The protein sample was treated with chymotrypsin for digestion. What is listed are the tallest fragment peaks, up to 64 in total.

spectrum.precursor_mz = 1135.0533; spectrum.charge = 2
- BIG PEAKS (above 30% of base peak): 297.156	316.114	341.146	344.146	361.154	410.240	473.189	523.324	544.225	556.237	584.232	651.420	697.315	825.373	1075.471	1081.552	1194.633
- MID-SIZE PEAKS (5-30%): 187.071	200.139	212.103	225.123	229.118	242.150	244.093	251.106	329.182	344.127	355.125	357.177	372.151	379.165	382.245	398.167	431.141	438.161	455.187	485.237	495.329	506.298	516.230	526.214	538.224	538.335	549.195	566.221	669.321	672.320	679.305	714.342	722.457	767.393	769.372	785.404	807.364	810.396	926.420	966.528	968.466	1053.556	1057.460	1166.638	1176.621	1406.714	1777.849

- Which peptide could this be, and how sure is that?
  DLDEAKPAQIIPDQGGEIQTM
Estimated confidence: firm, 99%

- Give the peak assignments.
  229.118: b2
244.093: internal GGE
251.106: y2
297.156: internal PAQ
316.114: internal DEA
329.182: internal EAK
341.146: internal PDQ
344.146: b3
357.177: internal GGEI
361.154: y3-H2O
372.151: internal QGGE
379.165: y3
398.167: internal PDQG
410.240: internal PAQI
455.187: internal PDQGG
473.189: b4
516.230: a5
523.324: internal PAQII
526.214: b5-H2O
544.225: b5
584.232: internal PDQGGE
672.320: b6
769.372: b7
968.466: b9
1053.556: a10
1057.460: y10-H2O
1075.471: y10
1081.552: b10
1166.638: a11
1176.621: b11-H2O
1194.633: b11
1406.714: b13
1777.849: b17